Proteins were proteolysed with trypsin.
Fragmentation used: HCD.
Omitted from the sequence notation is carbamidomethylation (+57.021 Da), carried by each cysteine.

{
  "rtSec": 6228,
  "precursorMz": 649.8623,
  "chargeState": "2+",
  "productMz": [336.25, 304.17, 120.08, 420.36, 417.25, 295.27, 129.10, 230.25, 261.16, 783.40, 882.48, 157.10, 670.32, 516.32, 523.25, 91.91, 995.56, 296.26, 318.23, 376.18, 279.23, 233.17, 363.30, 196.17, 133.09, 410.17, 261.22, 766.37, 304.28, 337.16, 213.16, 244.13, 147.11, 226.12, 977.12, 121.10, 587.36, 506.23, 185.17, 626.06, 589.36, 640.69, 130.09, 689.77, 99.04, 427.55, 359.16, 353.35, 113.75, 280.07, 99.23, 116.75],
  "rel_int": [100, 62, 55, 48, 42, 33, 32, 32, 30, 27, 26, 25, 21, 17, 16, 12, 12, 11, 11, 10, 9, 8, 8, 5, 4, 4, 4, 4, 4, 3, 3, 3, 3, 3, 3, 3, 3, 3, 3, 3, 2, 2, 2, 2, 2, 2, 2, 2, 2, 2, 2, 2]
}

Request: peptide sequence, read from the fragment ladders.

Neutral precursor mass: 1297.710 Da, from m/z 649.8623 at charge 2+.

Beginning at water plus a proton (19.018), read the y ions from the C-terminus:
y1 147.11: +128.09 = K
y2 261.16: +114.05 = N
y3 376.18: +115.02 = D
y4 523.25: +147.07 = F
y5 670.32: +147.07 = F
y6 783.40: +113.08 = L/I
y7 882.48: +99.08 = V
y8 995.56: +113.08 = L/I
What is left from the last y ion to MH+: 303.16 = a gap, perhaps F + R

We read the b series from the N-terminus, starting from a proton (1.007):
b? 157.10: +156.09 = a gap, perhaps R, or G + V
b? 304.17: +147.07 = F
b? 417.25: +113.08 = L/I
b? 516.32: +99.07 = V

Partial sequence: [156.09]FLVLFFDNK. L = Leu or Ile.

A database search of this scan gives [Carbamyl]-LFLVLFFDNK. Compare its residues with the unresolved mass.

156.09 = [Carbamyl]-L (calculated 156.090)
The whole peptide comes to 1297.707 Da, against 1297.710 measured.

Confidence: firm
Explained peaks: y1 (147.11), y2 (261.16), y3 (376.18), y4 (523.25), y5 (670.32), y6 (783.40), y7 (882.48), y8 (995.56), b1 (157.10), b2 (304.17), b3 (417.25), b4 (516.32), y1-NH3 (130.09), y2-NH3 (244.13), y3-NH3 (359.16), y4-NH3 (506.23), y6-NH3 (766.37), a1 (129.10), LV-CO internal (185.17), LV internal (213.16), FFD internal (410.17), imm(F) (120.08)